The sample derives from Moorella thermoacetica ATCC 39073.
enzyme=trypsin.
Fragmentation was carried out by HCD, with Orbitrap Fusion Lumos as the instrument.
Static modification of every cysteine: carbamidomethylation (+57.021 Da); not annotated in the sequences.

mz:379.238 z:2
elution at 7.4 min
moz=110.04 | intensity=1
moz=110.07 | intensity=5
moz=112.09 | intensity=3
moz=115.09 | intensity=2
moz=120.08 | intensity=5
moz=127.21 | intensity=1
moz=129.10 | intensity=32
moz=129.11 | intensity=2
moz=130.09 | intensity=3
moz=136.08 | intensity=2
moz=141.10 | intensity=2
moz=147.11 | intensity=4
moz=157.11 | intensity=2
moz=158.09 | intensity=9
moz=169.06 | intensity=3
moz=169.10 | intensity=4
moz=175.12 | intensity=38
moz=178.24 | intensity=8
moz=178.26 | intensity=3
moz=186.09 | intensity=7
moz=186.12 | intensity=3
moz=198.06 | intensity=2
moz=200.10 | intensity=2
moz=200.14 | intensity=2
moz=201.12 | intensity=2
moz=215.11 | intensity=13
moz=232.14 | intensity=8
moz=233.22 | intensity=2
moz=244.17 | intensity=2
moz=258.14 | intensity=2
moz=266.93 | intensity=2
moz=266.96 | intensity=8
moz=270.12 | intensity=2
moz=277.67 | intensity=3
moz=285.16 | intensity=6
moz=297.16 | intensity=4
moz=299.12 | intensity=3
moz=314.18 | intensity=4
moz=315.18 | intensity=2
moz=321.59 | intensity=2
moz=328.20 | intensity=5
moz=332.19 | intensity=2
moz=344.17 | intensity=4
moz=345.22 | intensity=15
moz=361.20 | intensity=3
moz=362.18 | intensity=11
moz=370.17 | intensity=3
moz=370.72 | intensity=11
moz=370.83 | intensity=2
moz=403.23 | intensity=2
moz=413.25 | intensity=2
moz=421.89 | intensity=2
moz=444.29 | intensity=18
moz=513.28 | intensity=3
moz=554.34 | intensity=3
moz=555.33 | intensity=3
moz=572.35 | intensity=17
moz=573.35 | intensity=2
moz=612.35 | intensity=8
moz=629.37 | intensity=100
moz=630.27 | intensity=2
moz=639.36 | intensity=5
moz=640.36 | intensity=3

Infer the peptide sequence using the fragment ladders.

With a charge of 2+, the precursor at m/z 379.238 amounts to 756.461 Da as a neutral molecule.

y ions in order from the C-terminus, measured from water plus a proton (19.018):
y1 175.12: +156.10 = R
y2 232.14: +57.02 = G
y3 345.22: +113.08 = L/I
y4 444.29: +99.07 = V
y5 572.35: +128.06 = Q
y6 629.37: +57.02 = G
Delta mass, final y ion to intact peptide (MH+): 128.10 = K

b series, N-terminal end first, starting from the mass of a proton (1.007):
b2 186.12: +185.11 = possibly G + K (order not shown)
b3 314.18: +128.06 = Q
b4 413.25: +99.07 = V
Last b ion to MH+ minus water: 326.21 = a gap, left open

KGQVIGR is the matched peptide, and its calculated mass is 756.461 Da. Note that the steps do not separate L from I.

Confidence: secure, 99%
Fragment assignments: {"175.12": "y1 +R", "232.14": "y2 +G", "345.22": "y3 +I", "444.29": "y4 +V", "572.35": "y5 +Q", "629.37": "y6 +G", "186.12": "b2 +KG", "314.18": "b3 +Q", "413.25": "b4 +V", "157.11": "y1-H2O", "158.09": "y1-NH3", "215.11": "y2-NH3", "328.20": "y3-NH3", "555.33": "y5-NH3", "169.10": "b2-NH3", "297.16": "b3-NH3", "370.72": "prec-NH3²⁺", "186.09": "internal-GQ", "285.16": "internal-GQV", "112.09": "Imm-R-NH3", "129.11": "Imm-R"}